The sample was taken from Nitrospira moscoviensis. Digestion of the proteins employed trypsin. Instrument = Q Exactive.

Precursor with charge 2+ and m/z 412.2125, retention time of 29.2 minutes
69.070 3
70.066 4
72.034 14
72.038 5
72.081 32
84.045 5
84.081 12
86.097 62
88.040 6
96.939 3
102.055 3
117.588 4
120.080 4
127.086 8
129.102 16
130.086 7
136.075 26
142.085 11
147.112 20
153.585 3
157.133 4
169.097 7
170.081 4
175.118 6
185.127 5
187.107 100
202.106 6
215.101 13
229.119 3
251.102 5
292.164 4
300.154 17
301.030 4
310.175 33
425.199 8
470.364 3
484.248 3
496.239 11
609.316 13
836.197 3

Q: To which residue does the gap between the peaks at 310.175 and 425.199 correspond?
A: Gap of 115.024 observed, consistent with residue mass 115.027 for aspartate (D).

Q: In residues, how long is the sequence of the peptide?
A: Peptide length = 7 residues.

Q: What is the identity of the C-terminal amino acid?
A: K (lysine).

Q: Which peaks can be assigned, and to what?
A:
* 147.11 = y1
* 310.18 = y2
* 425.20 = y3
* 496.24 = y4
* 609.32 = y5
* 215.10 = b2
* 129.10 = y1-H2O
* 130.09 = y1-NH3
* 292.16 = y2-H2O
* 88.04 = a1
* 187.11 = a2
* 157.13 = int IA-CO
* 185.13 = int IA
* 300.15 = int IAD
* 72.08 = immonium V
* 84.08 = immonium K-NH3
* 86.10 = immonium L/I
* 136.08 = immonium Y

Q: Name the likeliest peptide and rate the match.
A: {"DVIADYK": "firm"}

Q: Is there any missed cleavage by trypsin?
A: No site was missed.